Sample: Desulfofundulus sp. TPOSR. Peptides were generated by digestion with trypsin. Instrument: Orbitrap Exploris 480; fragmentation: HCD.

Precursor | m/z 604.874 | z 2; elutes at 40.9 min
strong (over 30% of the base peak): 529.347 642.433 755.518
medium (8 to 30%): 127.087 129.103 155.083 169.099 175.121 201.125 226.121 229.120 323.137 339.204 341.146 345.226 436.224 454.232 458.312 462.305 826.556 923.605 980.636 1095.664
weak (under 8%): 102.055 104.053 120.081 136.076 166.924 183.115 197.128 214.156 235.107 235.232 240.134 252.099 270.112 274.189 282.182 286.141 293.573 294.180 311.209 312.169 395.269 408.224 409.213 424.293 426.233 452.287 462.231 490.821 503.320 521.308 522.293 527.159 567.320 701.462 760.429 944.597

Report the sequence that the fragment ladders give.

Precursor record: m/z 604.874 | charge 2+ | neutral mass 1207.733 Da.

y series, C-terminal end first, starting from the mass of water plus a proton (19.018):
y1 175.121: +156.103 = R
y2 274.189: +99.068 = V
y3 345.226: +71.037 = A
y4 458.312: +113.086 = L/I
y5 529.347: +71.035 = A
y6 642.433: +113.086 = L/I
y7 755.518: +113.085 = L/I
y8 826.556: +71.038 = A
y9 923.605: +97.049 = P
y10 980.636: +57.031 = G
y11 1095.664: +115.028 = D
From the last y ion to the whole peptide (MH+): 113.08 = L/I

Take a proton (1.007) as the start and read the b series from the N-terminus:
b2 229.120: +228.113 = possibly D + L/I, or E + V, or M + P (order not shown)
b3 286.141: +57.021 = G
b5 454.232: +168.091 = possibly A + P (order not shown)
b6 567.320: +113.088 = L/I

The match is the peptide LDGPALLALAVR. Its calculated mass is 1207.729 Da. These steps cannot tell L from I.

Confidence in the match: 99%
Interpreted peaks:
* 127.087 = internal GP-CO
* 155.083 = internal GP
* 169.099 = internal PA
* 175.121 = y1
* 201.125 = a2
* 226.121 = internal GPA
* 229.120 = b2
* 270.112 = internal DGP
* 274.189 = y2
* 282.182 = internal PAL
* 286.141 = b3
* 339.204 = internal GPAL
* 341.146 = internal DGPA
* 345.226 = y3
* 395.269 = internal PALL
* 436.224 = b5-H2O
* 454.232 = b5
* 458.312 = y4
* 462.305 = y9++
* 490.821 = y10++
* 529.347 = y5
* 567.320 = b6
* 642.433 = y6
* 755.518 = y7
* 826.556 = y8
* 923.605 = y9
* 980.636 = y10
* 1095.664 = y11